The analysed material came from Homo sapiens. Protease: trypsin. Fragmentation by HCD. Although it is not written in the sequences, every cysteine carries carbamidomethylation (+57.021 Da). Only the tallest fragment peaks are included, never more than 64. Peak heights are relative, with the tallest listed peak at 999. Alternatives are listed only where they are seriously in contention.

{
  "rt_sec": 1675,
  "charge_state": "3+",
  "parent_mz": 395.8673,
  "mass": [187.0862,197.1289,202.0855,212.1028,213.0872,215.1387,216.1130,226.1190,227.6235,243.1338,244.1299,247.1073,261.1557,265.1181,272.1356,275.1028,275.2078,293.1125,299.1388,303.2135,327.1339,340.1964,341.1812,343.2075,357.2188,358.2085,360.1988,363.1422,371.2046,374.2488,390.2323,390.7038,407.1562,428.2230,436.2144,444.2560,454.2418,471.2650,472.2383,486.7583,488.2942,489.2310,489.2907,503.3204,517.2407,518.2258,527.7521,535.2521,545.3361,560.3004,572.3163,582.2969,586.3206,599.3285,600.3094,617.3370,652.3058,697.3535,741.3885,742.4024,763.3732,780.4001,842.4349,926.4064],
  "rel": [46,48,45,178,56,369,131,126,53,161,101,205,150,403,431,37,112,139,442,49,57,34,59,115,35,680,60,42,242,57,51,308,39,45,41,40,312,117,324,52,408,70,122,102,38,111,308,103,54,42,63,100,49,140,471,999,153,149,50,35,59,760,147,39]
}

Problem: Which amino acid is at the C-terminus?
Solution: K = lysine.

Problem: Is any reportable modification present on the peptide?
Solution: The answer is no.

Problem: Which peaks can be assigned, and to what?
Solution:
ion	m/z
y(2)	303.2135
y(3)	374.2488
y(4)	488.2942
y(5)	617.3370
y(6)	780.4001
y(6)^2	390.7038
y(7)^2	472.2383
b(2)	243.1338
y(4)-17	471.2650
y(5)-18	599.3285
y(5)-17	600.3094
y(6)-17	763.3732
y(8)-18^2	527.7521
a(2)	215.1387
int(EY-28)	265.1181
int(EY-18)	275.1028
int(EY)	293.1125
int(YY-28)	299.1388
int(YY)	327.1339
int(YEN)	407.1562

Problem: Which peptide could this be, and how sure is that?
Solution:
1) LEYYENARK: very high

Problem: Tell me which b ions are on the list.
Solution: b2.

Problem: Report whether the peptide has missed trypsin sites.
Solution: The number of missed sites is 1: after R8.

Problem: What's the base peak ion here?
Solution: It is y(5) at m/z 617.3370: the last 5 residues (ENARK), charge 1+.

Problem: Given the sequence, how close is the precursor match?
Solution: Expected m/z 395.8681; deviation -2.1 ppm.